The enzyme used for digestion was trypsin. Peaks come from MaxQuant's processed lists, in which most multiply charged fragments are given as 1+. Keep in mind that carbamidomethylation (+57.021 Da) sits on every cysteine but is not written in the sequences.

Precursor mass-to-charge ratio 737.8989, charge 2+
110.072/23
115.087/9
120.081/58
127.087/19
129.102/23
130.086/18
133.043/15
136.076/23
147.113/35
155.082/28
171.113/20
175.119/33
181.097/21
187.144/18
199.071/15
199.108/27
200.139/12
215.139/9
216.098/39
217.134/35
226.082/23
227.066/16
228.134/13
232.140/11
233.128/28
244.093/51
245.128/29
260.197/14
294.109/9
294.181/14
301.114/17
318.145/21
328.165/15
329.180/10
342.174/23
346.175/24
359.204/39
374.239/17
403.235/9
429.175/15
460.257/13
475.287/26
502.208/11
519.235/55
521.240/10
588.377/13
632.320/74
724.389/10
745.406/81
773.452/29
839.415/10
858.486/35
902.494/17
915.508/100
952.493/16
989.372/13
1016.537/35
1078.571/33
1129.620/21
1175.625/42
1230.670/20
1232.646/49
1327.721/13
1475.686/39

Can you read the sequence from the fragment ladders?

From precursor m/z 737.8989 and charge 2+, the neutral mass comes to 1473.783 Da.

y fragments, read from the C-terminus, starting with one water and one proton (19.018):
y1 147.113: +128.095 = K
y2 260.197: +113.084 = L/I
y3 374.239: +114.042 = N
y4 475.287: +101.048 = T
y5 588.377: +113.090 = L/I
y7 773.452: +185.075 = perhaps A + N, or G + Q (order unknown)
y8 902.494: +129.042 = E
y9 1016.537: +114.043 = N
y10 1129.620: +113.083 = L/I
y11 1230.670: +101.050 = T
y12 1327.721: +97.051 = P
Remaining mass between the last y ion and MH+: 147.07 = F

b series (read from the N-terminus; start 1.007, a proton):
b2 245.128: +244.121 = perhaps F + P, or L/I + M (order unknown)
b3 346.175: +101.047 = T

These singly charged ions give only part of the sequence: FPTLNE{185.075}LTNLK. Leu and Ile weigh the same, so both are written L.

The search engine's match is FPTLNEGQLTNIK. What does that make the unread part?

GQ weighs 185.080, for the gap of 185.075.
The whole peptide comes to 1473.783 Da, against 1473.783 measured.

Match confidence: 99%
Ion assignments:
- 120.081: immonium F
- 129.102: y1-H2O
- 130.086: y1-NH3
- 147.113: y1
- 217.134: a2
- 245.128: b2
- 260.197: y2
- 301.114: int. NEG
- 328.165: b3-H2O
- 329.180: int. TLN
- 346.175: b3
- 374.239: y3
- 429.175: int. NEGQ
- 475.287: y4
- 588.377: y5
- 773.452: y7
- 902.494: y8
- 1016.537: y9
- 1129.620: y10
- 1230.670: y11
- 1327.721: y12